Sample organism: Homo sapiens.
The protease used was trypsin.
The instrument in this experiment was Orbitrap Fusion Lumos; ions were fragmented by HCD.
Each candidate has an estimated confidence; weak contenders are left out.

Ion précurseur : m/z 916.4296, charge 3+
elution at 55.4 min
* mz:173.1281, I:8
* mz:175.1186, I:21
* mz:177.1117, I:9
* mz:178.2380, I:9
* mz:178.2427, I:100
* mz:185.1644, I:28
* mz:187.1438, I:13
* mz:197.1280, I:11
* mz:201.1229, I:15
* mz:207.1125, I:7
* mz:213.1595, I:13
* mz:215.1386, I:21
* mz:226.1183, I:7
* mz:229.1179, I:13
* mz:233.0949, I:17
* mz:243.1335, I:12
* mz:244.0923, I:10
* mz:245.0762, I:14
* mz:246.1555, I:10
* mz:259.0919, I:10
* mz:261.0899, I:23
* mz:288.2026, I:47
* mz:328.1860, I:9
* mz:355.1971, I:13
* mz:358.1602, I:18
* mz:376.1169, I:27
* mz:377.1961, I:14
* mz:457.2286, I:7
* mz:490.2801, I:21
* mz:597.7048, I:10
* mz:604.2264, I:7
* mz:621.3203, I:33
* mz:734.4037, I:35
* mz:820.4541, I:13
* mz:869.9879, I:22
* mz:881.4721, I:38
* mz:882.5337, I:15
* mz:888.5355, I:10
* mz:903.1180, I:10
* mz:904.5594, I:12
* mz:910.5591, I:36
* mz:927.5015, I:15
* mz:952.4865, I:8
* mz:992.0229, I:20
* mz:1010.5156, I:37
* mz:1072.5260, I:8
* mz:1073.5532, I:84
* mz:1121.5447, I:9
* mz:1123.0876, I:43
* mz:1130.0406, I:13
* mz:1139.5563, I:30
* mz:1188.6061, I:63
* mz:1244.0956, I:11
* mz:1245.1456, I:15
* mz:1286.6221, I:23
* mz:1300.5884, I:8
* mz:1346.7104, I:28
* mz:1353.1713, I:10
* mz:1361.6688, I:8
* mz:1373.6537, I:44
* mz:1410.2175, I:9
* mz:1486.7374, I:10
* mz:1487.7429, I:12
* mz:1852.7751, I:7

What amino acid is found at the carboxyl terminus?
Arginine (R).

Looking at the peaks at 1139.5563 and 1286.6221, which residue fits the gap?
Measured gap 147.0658 versus residue mass 147.0684: a match to phenylalanine (F).

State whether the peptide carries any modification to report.
No, there is none to report.

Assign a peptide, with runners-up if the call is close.
MEDLDTNADKQLSFEEFIMLMAR
How sure: very high, 99%

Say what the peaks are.
175.1186 (y1), 233.0949 (a2), 246.1555 (y2), 261.0899 (b2), 358.1602 (internal EDL), 376.1169 (b3), 377.1961 (y3), 490.2801 (y4), 604.2264 (b5), 621.3203 (y5), 734.4037 (y6), 881.4721 (y7), 1010.5156 (y8), 1072.5260 (y18++), 1121.5447 (y9-H2O), 1130.0406 (y19++), 1139.5563 (y9), 1244.0956 (y21++), 1286.6221 (y10), 1373.6537 (y11), 1486.7374 (y12), 1487.7429 (y12 isotope)

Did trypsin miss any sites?
Number missed: 1, directly after K10.